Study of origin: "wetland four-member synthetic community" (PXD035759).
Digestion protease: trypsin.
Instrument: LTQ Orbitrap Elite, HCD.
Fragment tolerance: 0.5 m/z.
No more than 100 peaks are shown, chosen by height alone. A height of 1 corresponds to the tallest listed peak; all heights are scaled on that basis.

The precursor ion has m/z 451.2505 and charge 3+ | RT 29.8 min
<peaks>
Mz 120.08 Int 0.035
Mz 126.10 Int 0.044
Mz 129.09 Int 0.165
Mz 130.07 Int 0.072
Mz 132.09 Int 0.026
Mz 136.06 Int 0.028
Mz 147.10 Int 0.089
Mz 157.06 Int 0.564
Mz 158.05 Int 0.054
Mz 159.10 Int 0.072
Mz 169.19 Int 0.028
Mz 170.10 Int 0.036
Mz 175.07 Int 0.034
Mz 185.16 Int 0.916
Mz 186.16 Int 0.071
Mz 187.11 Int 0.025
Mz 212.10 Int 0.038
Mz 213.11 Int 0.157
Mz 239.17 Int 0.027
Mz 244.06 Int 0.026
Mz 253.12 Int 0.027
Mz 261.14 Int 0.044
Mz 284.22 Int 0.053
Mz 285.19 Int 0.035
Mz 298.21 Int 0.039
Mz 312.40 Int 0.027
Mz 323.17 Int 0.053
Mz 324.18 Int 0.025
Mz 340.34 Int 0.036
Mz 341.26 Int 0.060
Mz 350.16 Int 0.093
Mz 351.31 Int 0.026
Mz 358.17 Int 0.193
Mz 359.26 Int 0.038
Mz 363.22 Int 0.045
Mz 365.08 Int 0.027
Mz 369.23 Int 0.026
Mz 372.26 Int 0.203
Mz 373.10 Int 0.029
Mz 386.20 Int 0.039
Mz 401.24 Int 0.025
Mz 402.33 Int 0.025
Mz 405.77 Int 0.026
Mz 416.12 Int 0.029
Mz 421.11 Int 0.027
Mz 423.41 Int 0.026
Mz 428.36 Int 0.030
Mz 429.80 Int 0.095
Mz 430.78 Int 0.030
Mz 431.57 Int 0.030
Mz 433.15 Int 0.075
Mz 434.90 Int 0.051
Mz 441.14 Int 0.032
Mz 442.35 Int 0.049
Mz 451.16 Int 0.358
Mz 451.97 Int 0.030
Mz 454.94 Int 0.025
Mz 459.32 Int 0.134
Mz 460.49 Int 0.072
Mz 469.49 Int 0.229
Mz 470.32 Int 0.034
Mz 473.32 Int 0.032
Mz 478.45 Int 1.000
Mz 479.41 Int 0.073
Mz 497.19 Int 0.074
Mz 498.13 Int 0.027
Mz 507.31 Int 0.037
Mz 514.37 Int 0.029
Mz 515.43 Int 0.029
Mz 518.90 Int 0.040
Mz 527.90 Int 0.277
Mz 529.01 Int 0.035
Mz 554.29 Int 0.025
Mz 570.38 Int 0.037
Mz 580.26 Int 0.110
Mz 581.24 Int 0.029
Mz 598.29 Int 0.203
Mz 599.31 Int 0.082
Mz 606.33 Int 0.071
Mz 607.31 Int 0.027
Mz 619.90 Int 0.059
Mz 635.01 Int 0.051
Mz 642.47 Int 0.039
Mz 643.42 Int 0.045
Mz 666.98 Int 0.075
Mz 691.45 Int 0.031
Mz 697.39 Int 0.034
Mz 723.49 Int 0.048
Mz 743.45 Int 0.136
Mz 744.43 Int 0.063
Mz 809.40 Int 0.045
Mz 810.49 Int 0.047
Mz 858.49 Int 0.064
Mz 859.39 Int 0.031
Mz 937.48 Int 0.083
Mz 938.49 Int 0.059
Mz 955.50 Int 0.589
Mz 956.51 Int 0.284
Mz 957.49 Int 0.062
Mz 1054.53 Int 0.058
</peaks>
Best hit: IAIVPDHFTPNK (prob. 99%)
PTMs: none | Calculated mass: 1350.7296 Da | Explained intensity: 60% | Backbone bonds with an ion: 11 of 11 | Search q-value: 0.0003 | Protein: 3-isopropylmalate dehydratase large subunit (leuC, B8I4G0) | Protein positions: 60-71 | Organism: Ruminiclostridium cellulolyticum | Measured neutral mass: 1350.730 Da | Residues the ladder does not order: none
Fragment assignments:
478.45: y8²⁺
185.16: b2
955.50: y8
157.06: a2
956.51: y8+i
527.90: y9²⁺
469.49: y8-H2O²⁺
372.26: y6²⁺
358.17: y3
129.09: y1-H2O
743.45: y6
459.32: y4
429.80: y7²⁺
147.10: y1
937.48: y8-H2O
606.33: y5
858.49: y7
744.43: y6+i
341.26: y3-NH3
619.90: y11²⁺
1054.53: y9
261.14: y2
298.21: b3
359.26: y3+i
120.08: immonium F
859.39: y7+i
607.31: y5+i